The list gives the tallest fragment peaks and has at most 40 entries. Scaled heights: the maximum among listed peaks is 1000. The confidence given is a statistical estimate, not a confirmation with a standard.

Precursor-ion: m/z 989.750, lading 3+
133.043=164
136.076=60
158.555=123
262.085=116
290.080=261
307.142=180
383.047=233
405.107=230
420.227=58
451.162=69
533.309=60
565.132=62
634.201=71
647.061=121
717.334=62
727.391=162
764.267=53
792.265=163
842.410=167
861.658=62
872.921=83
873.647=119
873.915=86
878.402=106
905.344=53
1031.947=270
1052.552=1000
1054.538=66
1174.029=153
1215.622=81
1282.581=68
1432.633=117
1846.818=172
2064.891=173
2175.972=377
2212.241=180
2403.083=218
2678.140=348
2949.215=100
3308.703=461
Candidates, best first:
#1 C[Carbamidomethyl]EDC[Carbamidomethyl]GGLLSEGDNQGC[Carbamidomethyl]YPLDGHILC[Carbamidomethyl]K | very high, 99%
Mods: carbamidomethylation on C1, carbamidomethylation on C4, carbamidomethylation on C16 and carbamidomethylation on C25
Formula: C120H187N35O45S4
Theoretical neutral mass: 2966.2303 Da
Explained intensity: 63%
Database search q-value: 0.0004
Protein match: Lipoma-preferred partner (LPP, Q93052)
Position in protein: 569-594
Species: Homo sapiens
Precursor neutral mass: 2966.228 Da
Order not shown by the fragments: C1-E2, G5-L7, S9-E10, G11-C16, P18-L19, G21-H22, C25-K26
Interpreted peaks: y2 at 307.142, y3 at 420.227, y4 at 533.309, y6 at 727.391, y7 at 842.410, y9 at 1052.552, y10 at 1215.622, y16 at 1846.818, y18 2+ at 1031.947, y19 at 2175.972, y22 at 2403.083, y24 at 2678.140, b2 at 290.080, b3 at 405.107, b4 at 565.132, b7 at 792.265, b8 at 905.344, a1 at 133.043, a2 at 262.085, a7 at 764.267, immonium Y at 136.076

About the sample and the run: The analysed material came from Homo sapiens. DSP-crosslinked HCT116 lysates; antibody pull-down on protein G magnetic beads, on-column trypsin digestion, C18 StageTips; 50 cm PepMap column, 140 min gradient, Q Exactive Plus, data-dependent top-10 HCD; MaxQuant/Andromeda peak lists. The protease used was trypsin. The instrument in this experiment was Q Exactive Plus. The software merged each recognised isotope cluster into one peak at charge 1.